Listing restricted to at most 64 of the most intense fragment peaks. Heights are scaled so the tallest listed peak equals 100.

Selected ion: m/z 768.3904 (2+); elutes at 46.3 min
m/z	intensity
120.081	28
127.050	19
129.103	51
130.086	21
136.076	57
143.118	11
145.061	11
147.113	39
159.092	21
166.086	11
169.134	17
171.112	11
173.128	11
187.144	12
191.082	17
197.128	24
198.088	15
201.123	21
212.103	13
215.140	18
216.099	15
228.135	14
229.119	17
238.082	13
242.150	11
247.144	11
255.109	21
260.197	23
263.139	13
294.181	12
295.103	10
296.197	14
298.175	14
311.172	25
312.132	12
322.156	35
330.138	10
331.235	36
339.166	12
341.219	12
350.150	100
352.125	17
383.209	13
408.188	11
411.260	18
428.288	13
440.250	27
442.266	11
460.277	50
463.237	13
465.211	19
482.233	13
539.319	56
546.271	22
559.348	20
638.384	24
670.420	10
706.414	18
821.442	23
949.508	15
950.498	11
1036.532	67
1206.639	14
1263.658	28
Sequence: GSQGGLSQDFVEALK (firm)
Mods: none; Molecular formula: C66H106N18O24; Error: +2.3 ppm; Explained intensity: 40%; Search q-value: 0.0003; Protein: Probable D-lactate dehydrogenase, mitochondrial (Ldhd, Q7TNG8); Protein positions: 22-36; Measured neutral mass: 1534.766 Da
Peak assignments: 120.081: immonium F, 127.050: b2-H2O, 129.103: y1-H2O, 130.086: y1-NH3, 145.061: b2, 147.113: y1, 228.135: GGL internal, 255.109: b3-H2O, 260.197: y2, 312.132: b4-H2O, 330.138: b4, 331.235: y3, 442.266: y4-H2O, 460.277: y4, 482.233: b6-H2O, 559.348: y5, 706.414: y6, 821.442: y7, 949.508: y8, 1036.532: y9, 1206.639: y11, 1263.658: y12

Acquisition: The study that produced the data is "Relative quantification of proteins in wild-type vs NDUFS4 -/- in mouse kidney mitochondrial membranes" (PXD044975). Sample: Mus musculus. Recorded for this sample: material: kidney mitochondrial membranes; genotype: Ndufs4 knockout (-/-); health: Leigh syndrome model; time: age 4-5 weeks. enzyme=trypsin. Acquisition details: instrument Q Exactive HF, fragmentation HCD.